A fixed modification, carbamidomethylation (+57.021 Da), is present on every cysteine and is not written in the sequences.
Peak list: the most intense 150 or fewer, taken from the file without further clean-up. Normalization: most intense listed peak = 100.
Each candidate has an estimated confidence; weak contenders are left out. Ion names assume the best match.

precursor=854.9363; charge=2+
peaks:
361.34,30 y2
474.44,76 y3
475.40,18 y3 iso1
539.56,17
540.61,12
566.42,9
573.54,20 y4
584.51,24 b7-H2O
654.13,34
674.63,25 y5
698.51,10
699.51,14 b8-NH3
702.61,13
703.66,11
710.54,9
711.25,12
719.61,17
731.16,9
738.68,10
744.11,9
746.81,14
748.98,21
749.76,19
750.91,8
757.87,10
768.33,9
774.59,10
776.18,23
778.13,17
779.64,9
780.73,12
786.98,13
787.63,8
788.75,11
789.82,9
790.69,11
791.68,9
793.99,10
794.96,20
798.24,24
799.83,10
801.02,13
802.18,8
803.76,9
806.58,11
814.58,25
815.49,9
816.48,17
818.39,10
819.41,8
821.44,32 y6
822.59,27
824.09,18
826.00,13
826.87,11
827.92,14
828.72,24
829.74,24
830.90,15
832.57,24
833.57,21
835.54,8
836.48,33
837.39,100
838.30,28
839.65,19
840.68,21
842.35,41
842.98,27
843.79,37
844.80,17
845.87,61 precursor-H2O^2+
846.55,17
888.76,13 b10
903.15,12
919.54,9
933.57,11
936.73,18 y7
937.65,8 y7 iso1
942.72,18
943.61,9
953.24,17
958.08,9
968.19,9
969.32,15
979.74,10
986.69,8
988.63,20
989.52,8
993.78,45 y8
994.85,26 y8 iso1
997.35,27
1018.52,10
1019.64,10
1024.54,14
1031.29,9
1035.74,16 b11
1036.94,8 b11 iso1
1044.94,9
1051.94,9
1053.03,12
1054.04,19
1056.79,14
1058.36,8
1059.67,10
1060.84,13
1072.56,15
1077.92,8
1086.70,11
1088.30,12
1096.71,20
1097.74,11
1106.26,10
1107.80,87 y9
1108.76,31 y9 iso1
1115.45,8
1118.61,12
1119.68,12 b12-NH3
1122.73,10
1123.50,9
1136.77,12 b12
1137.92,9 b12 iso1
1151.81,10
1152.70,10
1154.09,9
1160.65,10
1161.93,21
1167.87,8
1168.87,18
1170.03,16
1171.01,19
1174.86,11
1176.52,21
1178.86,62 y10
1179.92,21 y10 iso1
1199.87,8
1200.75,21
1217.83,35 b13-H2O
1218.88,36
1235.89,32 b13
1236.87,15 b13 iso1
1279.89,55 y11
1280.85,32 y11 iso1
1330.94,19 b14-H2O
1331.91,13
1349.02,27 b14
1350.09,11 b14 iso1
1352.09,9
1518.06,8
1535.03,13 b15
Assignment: SAISATANGDFTVIWR - almost certain, 99%
Modified residues: none
Elemental formula: C76H117N21O24
Calculated monoisotopic mass: 1707.8580 Da
Precursor mass error: +0.0 ppm
Matched intensity: 34%
Cleavage: one end was not made by the enzyme
Order not shown by the fragments: S1-A5

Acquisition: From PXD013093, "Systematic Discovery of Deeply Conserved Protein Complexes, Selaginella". The biological material was derived from Selaginella moellendorffii. Experimental condition: run type: fraction series; material: green tissue; extract: native protein extract, size exclusion chromatography; fraction: SEC fraction 30. The peptides come from proteins digested with trypsin. The measurements were made on Orbitrap Fusion Lumos. MS2 resolution: low (0.5 m/z tolerance).